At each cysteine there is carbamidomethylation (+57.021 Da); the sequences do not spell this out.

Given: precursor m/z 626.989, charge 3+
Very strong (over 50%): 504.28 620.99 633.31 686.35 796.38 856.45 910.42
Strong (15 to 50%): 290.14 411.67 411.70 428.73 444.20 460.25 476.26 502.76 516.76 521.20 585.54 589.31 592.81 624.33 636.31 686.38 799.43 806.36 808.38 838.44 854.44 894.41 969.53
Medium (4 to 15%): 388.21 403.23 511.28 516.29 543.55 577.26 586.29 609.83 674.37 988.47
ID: NDKLTGGLGLNYETLDR
P(correct): 99%
Chemical formula: C80H131N23O29
Calculated mass: 1877.9483 Da
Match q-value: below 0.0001
Peaks accounted for: 403.23 y3, 428.73 b9(2+), 476.26 b10-18(2+), 504.28 y4, 620.99 precursor-18(3+), 633.31 y5, 686.35 b7, 796.38 y6, 799.43 b8, 838.44 b9-18, 856.45 b9, 910.42 y7, 969.53 b10

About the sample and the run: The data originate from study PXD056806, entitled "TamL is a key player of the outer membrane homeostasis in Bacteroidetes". Organism(s): Flavobacterium johnsoniae. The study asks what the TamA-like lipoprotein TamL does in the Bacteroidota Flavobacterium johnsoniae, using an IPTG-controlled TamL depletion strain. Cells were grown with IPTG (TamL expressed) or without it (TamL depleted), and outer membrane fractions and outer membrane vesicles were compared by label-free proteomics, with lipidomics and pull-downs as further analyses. The peptides come from proteins digested with trypsin. The measurements were made on timsTOF Pro.